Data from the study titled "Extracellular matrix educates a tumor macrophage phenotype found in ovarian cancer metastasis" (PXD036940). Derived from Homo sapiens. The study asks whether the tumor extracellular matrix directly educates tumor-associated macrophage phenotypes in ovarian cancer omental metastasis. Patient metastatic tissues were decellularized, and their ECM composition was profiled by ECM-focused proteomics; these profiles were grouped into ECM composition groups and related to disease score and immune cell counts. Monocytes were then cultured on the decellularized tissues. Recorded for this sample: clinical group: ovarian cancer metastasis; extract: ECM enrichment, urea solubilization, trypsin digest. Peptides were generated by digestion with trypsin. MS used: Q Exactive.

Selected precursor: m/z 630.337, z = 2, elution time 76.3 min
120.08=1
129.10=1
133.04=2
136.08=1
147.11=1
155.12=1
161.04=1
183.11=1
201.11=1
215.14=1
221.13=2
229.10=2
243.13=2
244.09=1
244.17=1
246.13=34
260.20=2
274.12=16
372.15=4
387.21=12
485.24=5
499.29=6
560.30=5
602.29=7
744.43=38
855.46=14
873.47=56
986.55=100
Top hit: C[+57.0215]LLELDQQIK (prob. 99%)
Mods: carbamidomethylation on C1
Molecular formula: C54H94N14O18S
Calculated monoisotopic mass: 1258.6591 Da
Cleavages seen: 5 of 9
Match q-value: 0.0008
From protein: Spectrin alpha chain, erythrocytic 1 (SPTA1, P02549)
Protein's organism: Homo sapiens
Neutral mass: 1258.659 Da
Peak labels:
120.08=1 [?]
129.10=1 [y1-18]
133.04=2 [a1]
136.08=1 [?]
147.11=1 [y1]
155.12=1 [?]
161.04=1 [?]
183.11=1 [?]
201.11=1 [?]
215.14=1 [internal LE-28]
221.13=2 [?]
229.10=2 [?]
243.13=2 [internal LE]
244.09=1 [internal DQ]
244.17=1 [?]
246.13=34 [a2]
260.20=2 [y2]
274.12=16 [b2]
372.15=4 [internal DQQ]
387.21=12 [b3]
485.24=5 [internal LDQQ]
499.29=6 [y4-17]
560.30=5 [?]
602.29=7 [?]
744.43=38 [y6]
855.46=14 [y7-18]
873.47=56 [y7]
986.55=100 [y8]